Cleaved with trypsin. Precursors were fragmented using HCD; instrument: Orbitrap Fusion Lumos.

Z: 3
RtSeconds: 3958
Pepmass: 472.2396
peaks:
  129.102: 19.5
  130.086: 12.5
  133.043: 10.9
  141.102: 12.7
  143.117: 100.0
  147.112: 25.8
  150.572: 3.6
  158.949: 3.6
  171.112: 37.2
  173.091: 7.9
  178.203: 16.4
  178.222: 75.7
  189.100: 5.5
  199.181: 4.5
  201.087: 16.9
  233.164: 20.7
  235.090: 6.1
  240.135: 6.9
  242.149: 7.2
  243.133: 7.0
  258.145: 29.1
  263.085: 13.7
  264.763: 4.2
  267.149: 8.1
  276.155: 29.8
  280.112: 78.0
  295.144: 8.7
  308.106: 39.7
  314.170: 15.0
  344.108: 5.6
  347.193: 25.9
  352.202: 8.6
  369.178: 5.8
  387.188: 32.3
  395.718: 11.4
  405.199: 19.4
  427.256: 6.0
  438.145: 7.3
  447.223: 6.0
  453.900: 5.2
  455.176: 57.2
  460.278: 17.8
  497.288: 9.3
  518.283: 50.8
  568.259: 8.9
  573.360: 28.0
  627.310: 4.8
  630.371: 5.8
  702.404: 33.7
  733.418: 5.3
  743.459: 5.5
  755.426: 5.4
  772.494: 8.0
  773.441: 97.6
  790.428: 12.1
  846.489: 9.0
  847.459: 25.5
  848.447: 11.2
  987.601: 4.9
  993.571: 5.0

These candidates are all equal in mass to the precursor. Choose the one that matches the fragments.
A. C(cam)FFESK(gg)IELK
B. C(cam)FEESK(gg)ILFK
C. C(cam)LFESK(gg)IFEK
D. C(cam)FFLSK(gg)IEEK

Answer D: C(cam)FFLSK(gg)IEEK.

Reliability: 0.99
Fragment assignments: 129.102 y1-H2O, 130.086 y1-NH3, 133.043 a1, 147.112 y1, 258.145 y2-H2O, 276.155 y2, 280.112 a2, 308.106 b2, 387.188 y3-H2O, 405.199 y3, 455.176 b3, 518.283 y4, 568.259 b4, 847.459 y6